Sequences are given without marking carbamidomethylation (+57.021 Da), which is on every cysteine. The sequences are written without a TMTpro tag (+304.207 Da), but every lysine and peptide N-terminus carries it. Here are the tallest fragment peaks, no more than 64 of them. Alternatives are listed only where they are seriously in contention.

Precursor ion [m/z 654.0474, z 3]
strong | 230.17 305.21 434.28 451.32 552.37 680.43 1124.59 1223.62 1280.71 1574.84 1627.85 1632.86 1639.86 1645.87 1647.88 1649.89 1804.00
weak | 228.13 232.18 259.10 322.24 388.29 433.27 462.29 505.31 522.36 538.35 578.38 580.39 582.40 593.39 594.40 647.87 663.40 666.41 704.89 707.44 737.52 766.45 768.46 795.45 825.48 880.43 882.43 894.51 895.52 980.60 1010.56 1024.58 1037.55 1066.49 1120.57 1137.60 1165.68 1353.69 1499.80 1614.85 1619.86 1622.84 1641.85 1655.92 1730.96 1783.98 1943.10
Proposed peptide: KGEGGQN(deam)QTK, 99%
Mods: deamidation on N7
Theoretical neutral mass: 1959.1207 Da
Share of listed intensity explained: 22%
Cleavages seen: 7 of 9
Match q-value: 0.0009
From protein: Ribosome-binding protein 1 (Rrbp1, Q99PL5)
Species: Mus musculus
Annotated peaks:
| m/z | ion |
|---|---|
| 305.21 | intact tag |
| 451.32 | y_1 |
| 462.29 | b_3²⁺ |
| 552.37 | y_2 |
| 663.40 | y_3-NH3 |
| 680.43 | y_3 |
| 704.89 | b_8²⁺ |
| 737.52 | b_1 |
| 795.45 | y_4 |
| 980.60 | b_4 |
| 1037.55 | y_7 |
| 1165.68 | b_6 |
| 1223.62 | y_9 |
| 1280.71 | b_7 |

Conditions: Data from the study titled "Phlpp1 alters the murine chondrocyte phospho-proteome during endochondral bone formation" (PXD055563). The sample was taken from Mus musculus. Experimental condition: material: chondrocytes; extract: total protein (unenriched); fraction: 06. Digest: trypsin. Instrument = Orbitrap Fusion Lumos.